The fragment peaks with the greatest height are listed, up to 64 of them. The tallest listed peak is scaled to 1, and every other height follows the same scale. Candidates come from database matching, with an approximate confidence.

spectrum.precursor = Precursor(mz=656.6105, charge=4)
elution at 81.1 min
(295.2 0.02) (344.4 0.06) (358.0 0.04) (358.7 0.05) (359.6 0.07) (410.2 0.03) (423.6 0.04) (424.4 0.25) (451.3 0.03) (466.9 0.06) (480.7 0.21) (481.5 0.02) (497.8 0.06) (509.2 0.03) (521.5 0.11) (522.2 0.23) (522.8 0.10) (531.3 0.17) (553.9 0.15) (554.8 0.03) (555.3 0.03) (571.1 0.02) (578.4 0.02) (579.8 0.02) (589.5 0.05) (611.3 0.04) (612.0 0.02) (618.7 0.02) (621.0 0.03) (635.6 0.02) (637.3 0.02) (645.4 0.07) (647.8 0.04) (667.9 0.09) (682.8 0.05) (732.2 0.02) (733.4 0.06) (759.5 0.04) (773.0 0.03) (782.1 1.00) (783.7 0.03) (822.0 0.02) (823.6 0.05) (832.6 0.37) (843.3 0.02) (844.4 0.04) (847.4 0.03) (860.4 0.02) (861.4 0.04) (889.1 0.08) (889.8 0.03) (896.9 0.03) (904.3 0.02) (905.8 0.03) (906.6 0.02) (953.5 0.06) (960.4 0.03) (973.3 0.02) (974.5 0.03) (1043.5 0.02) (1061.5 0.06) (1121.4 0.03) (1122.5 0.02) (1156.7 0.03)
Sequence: [+304.2071]-FHEEITPMLDGITNNRK[+304.2071]
Conf.: 0.99
Monoisotopic mass: 2622.4085 Da; Explained intensity: 61%; Backbone bonds with an ion: 10 of 16; Organism: Mus musculus; Neutral mass: 2622.413 Da; Residues whose order the peaks leave open: F1-E3, G11-I12, T13-R16
Marked peaks:
(295.2 0.02) [n/a] (344.4 0.06) [n/a] (358.0 0.04) [n/a] (358.7 0.05) [n/a] (359.6 0.07) [n/a] (410.2 0.03) [n/a] (423.6 0.04) [n/a] (424.4 0.25) [b4²⁺ or a1] (451.3 0.03) [y1] (466.9 0.06) [n/a] (480.7 0.21) [b5²⁺] (481.5 0.02) [n/a] (497.8 0.06) [n/a] (509.2 0.03) [n/a] (521.5 0.11) [n/a] (522.2 0.23) [n/a] (522.8 0.10) [n/a] (531.3 0.17) [b6²⁺] (553.9 0.15) [y7²⁺] (554.8 0.03) [n/a] (555.3 0.03) [n/a] (571.1 0.02) [n/a] (578.4 0.02) [n/a] (579.8 0.02) [n/a] (589.5 0.05) [n/a] (611.3 0.04) [y8²⁺] (612.0 0.02) [n/a] (618.7 0.02) [n/a] (621.0 0.03) [n/a] (635.6 0.02) [n/a] (637.3 0.02) [n/a] (645.4 0.07) [b8²⁺] (647.8 0.04) [n/a] (667.9 0.09) [y9²⁺] (682.8 0.05) [n/a] (732.2 0.02) [n/a] (733.4 0.06) [y10²⁺] (759.5 0.04) [b10²⁺] (773.0 0.03) [n/a] (782.1 1.00) [y11²⁺] (783.7 0.03) [n/a] (822.0 0.02) [n/a] (823.6 0.05) [n/a] (832.6 0.37) [y12²⁺] (843.3 0.02) [n/a] (844.4 0.04) [b12²⁺] (847.4 0.03) [b4] (860.4 0.02) [n/a] (861.4 0.04) [n/a] (889.1 0.08) [y13²⁺] (889.8 0.03) [n/a] (896.9 0.03) [n/a] (904.3 0.02) [n/a] (905.8 0.03) [n/a] (906.6 0.02) [n/a] (953.5 0.06) [y14²⁺] (960.4 0.03) [b5] (973.3 0.02) [n/a] (974.5 0.03) [n/a] (1043.5 0.02) [n/a] (1061.5 0.06) [b6] (1121.4 0.03) [n/a] (1122.5 0.02) [n/a] (1156.7 0.03) [n/a]

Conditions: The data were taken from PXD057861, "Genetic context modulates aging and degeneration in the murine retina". Taxonomy: Mus musculus. Sample conditions: material: retina; mixed conditions: nine mouse strains at 4, 12 and 18 months, both sexes, plus pooled carrier channel. Digestion protease: trypsin. Setup: Orbitrap Eclipse, CID. Fragment tolerance: 0.5 m/z.